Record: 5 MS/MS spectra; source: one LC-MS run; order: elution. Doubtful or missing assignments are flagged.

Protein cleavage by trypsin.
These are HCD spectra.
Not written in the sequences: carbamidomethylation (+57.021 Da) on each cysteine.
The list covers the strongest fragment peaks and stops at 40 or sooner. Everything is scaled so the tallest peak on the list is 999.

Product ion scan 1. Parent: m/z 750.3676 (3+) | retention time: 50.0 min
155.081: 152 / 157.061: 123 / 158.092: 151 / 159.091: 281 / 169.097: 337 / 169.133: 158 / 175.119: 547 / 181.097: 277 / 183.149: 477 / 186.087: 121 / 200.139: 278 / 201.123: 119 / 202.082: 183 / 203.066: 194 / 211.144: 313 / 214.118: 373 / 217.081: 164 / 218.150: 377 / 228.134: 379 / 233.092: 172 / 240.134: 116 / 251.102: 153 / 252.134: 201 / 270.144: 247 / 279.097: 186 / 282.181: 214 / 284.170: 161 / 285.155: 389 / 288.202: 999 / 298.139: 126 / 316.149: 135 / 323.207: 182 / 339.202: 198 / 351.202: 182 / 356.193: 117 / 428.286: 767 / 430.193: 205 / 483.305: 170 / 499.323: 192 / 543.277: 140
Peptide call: SDLNIVSNASCTTNCLAPLAK (0.90)
Monoisotopic mass: 2248.0828 Da
Mass error: -0.8 ppm
Bonds covered: 7 of 20
Ions assigned:
155.081: 152 (n/a) / 157.061: 123 (n/a) / 158.092: 151 (n/a) / 159.091: 281 (n/a) / 169.097: 337 (n/a) / 169.133: 158 (n/a) / 175.119: 547 (n/a) / 181.097: 277 (n/a) / 183.149: 477 (n/a) / 186.087: 121 (n/a) / 200.139: 278 (y(2)-H2O) / 201.123: 119 (y(2)-NH3) / 202.082: 183 (n/a) / 203.066: 194 (b(2)) / 211.144: 313 (n/a) / 214.118: 373 (n/a) / 217.081: 164 (n/a) / 218.150: 377 (y(2)) / 228.134: 379 (n/a) / 233.092: 172 (n/a) / 240.134: 116 (n/a) / 251.102: 153 (n/a) / 252.134: 201 (n/a) / 270.144: 247 (n/a) / 279.097: 186 (n/a) / 282.181: 214 (internal LAP) / 284.170: 161 (n/a) / 285.155: 389 (n/a) / 288.202: 999 (n/a) / 298.139: 126 (b(3)-H2O) / 316.149: 135 (b(3)) / 323.207: 182 (n/a) / 339.202: 198 (n/a) / 351.202: 182 (n/a) / 356.193: 117 (n/a) / 428.286: 767 (y(4)) / 430.193: 205 (b(4)) / 483.305: 170 (n/a) / 499.323: 192 (y(5)) / 543.277: 140 (b(5))

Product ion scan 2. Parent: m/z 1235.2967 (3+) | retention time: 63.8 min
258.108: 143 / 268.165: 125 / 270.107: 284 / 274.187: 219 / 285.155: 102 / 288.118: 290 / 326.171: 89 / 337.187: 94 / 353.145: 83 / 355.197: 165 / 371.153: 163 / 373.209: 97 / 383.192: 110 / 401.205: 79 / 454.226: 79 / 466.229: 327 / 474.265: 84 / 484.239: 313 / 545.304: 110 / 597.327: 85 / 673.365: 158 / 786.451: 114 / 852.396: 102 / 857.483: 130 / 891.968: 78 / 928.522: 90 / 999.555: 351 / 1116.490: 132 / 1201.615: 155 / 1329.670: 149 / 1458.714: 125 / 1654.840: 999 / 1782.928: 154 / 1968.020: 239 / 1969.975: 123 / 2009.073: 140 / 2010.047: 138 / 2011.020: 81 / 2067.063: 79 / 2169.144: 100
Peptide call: ESALTIGEALEATSYTVGQKPVEQSDAAAIQAAEVR (0.90)
Monoisotopic mass: 3702.8588 Da
Mass error: +2.5 ppm
Bonds covered: 17 of 35
Ions assigned:
258.108: 143 (internal EQ) / 268.165: 125 (n/a) / 270.107: 284 (b(3)-H2O) / 274.187: 219 (y(2)) / 285.155: 102 (internal VGQ) / 288.118: 290 (b(3)) / 326.171: 89 (internal PVE) / 337.187: 94 (y(6)(2+)) / 353.145: 83 (n/a) / 355.197: 165 (n/a) / 371.153: 163 (n/a) / 373.209: 97 (a(4)) / 383.192: 110 (b(4)-H2O) / 401.205: 79 (b(4)) / 454.226: 79 (internal PVEQ) / 466.229: 327 (n/a) / 474.265: 84 (y(4)) / 484.239: 313 (b(5)-H2O) / 545.304: 110 (y(5)) / 597.327: 85 (b(6)-H2O) / 673.365: 158 (y(6)) / 786.451: 114 (y(7)) / 852.396: 102 (n/a) / 857.483: 130 (y(8)) / 891.968: 78 (y(17)(2+)) / 928.522: 90 (y(9)) / 999.555: 351 (y(10)) / 1116.490: 132 (n/a) / 1201.615: 155 (y(12)) / 1329.670: 149 (y(13)) / 1458.714: 125 (y(14)) / 1654.840: 999 (y(16)) / 1782.928: 154 (y(17)) / 1968.020: 239 (y(19)) / 1969.975: 123 (n/a) / 2009.073: 140 (n/a) / 2010.047: 138 (n/a) / 2011.020: 81 (n/a) / 2067.063: 79 (y(20)) / 2169.144: 100 (n/a)

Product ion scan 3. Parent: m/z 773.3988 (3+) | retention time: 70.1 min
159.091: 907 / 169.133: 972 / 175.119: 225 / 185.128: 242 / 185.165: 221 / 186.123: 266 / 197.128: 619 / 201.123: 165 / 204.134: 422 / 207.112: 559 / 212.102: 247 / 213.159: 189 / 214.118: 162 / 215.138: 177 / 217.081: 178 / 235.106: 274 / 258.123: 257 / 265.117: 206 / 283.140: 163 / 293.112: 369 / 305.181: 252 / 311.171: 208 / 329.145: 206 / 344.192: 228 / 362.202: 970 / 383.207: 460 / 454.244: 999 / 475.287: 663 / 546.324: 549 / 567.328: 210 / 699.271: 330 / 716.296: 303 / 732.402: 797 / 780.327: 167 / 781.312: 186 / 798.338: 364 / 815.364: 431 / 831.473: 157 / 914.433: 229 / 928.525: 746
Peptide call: VSNWDNVVLAYEPVWAIGTGK (0.99)
Monoisotopic mass: 2317.1743 Da
Mass error: +0.1 ppm
Bonds covered: 11 of 20
Ions assigned:
159.091: 907 (imm. W) / 169.133: 972 (internal PV-CO) / 175.119: 225 (n/a) / 185.128: 242 (internal LA) / 185.165: 221 (internal VL-CO) / 186.123: 266 (y(2)-H2O) / 197.128: 619 (internal PV) / 201.123: 165 (n/a) / 204.134: 422 (y(2)) / 207.112: 559 (internal AY-CO) / 212.102: 247 (n/a) / 213.159: 189 (internal VL) / 214.118: 162 (internal NV) / 215.138: 177 (n/a) / 217.081: 178 (n/a) / 235.106: 274 (internal AY) / 258.123: 257 (internal WA) / 265.117: 206 (internal YE-CO) / 283.140: 163 (b(3)-H2O) / 293.112: 369 (internal YE) / 305.181: 252 (y(3)) / 311.171: 208 (n/a) / 329.145: 206 (internal DNV) / 344.192: 228 (y(4)-H2O) / 362.202: 970 (y(4)) / 383.207: 460 (internal PVW) / 454.244: 999 (internal PVWA) / 475.287: 663 (y(5)) / 546.324: 549 (y(6)) / 567.328: 210 (internal PVWAI) / 699.271: 330 (b(6)-NH3) / 716.296: 303 (b(6)) / 732.402: 797 (y(7)) / 780.327: 167 (n/a) / 781.312: 186 (n/a) / 798.338: 364 (b(7)-NH3) / 815.364: 431 (b(7)) / 831.473: 157 (y(8)) / 914.433: 229 (b(8)) / 928.525: 746 (y(9))

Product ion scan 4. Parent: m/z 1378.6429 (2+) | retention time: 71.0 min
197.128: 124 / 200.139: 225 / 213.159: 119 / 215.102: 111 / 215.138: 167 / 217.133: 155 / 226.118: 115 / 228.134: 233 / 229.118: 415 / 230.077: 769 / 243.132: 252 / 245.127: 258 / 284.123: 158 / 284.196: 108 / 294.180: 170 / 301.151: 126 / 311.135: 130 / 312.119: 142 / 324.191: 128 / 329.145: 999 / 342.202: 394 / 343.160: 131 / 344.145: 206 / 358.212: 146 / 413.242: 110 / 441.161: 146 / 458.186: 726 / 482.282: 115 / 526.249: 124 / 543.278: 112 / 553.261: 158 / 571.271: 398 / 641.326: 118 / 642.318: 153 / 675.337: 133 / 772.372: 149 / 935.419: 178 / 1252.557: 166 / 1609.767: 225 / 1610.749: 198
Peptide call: NDVELVAINDPFITTDYM(ox)TYMFK (0.40) or NDVELVAINDPFITTDYMTYM(ox)FK (0.15)
The site of the modification is ambiguous.
Ions assigned, assuming the first:
197.128: 124 (internal IT-H2O) / 200.139: 225 (internal IN-CO) / 213.159: 119 (internal LV) / 215.102: 111 (internal DV) / 215.138: 167 (internal IT) / 217.133: 155 (internal PF-CO) / 226.118: 115 (n/a) / 228.134: 233 (internal IN) / 229.118: 415 (internal VE) / 230.077: 769 (b(2)) / 243.132: 252 (internal EL) / 245.127: 258 (internal PF) / 284.123: 158 (n/a) / 284.196: 108 (internal LVA) / 294.180: 170 (y(2)) / 301.151: 126 (a(3)) / 311.135: 130 (b(3)-H2O) / 312.119: 142 (b(3)-NH3) / 324.191: 128 (internal VEL-H2O) / 329.145: 999 (b(3)) / 342.202: 394 (internal VEL) / 343.160: 131 (internal IND) / 344.145: 206 (internal DVE) / 358.212: 146 (internal PFI) / 413.242: 110 (n/a) / 441.161: 146 (b(4)-NH3) / 458.186: 726 (b(4)) / 482.282: 115 (n/a) / 526.249: 124 (n/a) / 543.278: 112 (a(5)) / 553.261: 158 (b(5)-H2O) / 571.271: 398 (b(5)) / 641.326: 118 (n/a) / 642.318: 153 (n/a) / 675.337: 133 (internal PFITTD) / 772.372: 149 (y(6)-CH4SO) / 935.419: 178 (n/a) / 1252.557: 166 (y(10)-CH4SO) / 1609.767: 225 (n/a) / 1610.749: 198 (n/a)

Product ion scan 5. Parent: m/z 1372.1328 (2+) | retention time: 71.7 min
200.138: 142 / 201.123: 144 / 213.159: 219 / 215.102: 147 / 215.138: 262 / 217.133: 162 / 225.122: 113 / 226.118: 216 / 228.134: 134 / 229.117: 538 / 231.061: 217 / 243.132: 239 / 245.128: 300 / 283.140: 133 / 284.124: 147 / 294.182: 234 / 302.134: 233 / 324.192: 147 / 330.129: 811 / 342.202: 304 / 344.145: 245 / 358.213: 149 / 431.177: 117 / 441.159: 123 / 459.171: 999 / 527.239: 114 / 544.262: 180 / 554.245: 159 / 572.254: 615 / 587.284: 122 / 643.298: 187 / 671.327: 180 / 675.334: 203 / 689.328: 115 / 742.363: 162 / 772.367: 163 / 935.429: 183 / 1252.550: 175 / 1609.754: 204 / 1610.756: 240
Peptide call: DDVELVAVNDPFITTDYM(ox)TYMFK (0.90)
Monoisotopic mass: 2742.2445 Da
Mass error: +2.4 ppm
Bonds covered: 8 of 22
Ions assigned:
200.138: 142 (n/a) / 201.123: 144 (internal VE-CO) / 213.159: 219 (internal LV) / 215.102: 147 (internal DV) / 215.138: 262 (internal IT) / 217.133: 162 (internal PF-CO) / 225.122: 113 (internal EL-H2O) / 226.118: 216 (n/a) / 228.134: 134 (n/a) / 229.117: 538 (internal VE) / 231.061: 217 (b(2)) / 243.132: 239 (internal EL) / 245.128: 300 (internal PF) / 283.140: 133 (n/a) / 284.124: 147 (n/a) / 294.182: 234 (y(2)) / 302.134: 233 (a(3)) / 324.192: 147 (internal VEL-H2O) / 330.129: 811 (b(3)) / 342.202: 304 (internal VEL) / 344.145: 245 (internal DVE) / 358.213: 149 (internal PFI) / 431.177: 117 (a(4)) / 441.159: 123 (b(4)-H2O) / 459.171: 999 (b(4)) / 527.239: 114 (n/a) / 544.262: 180 (a(5)) / 554.245: 159 (b(5)-H2O) / 572.254: 615 (b(5)) / 587.284: 122 (n/a) / 643.298: 187 (n/a) / 671.327: 180 (b(6)) / 675.334: 203 (internal PFITTD) / 689.328: 115 (y(5)) / 742.363: 162 (b(7)) / 772.367: 163 (y(6)-CH4SO) / 935.429: 183 (y(7)-CH4SO) / 1252.550: 175 (y(10)-CH4SO) / 1609.754: 204 (y(13)-CH4SO) / 1610.756: 240 (y(13)-CH4SO iso1)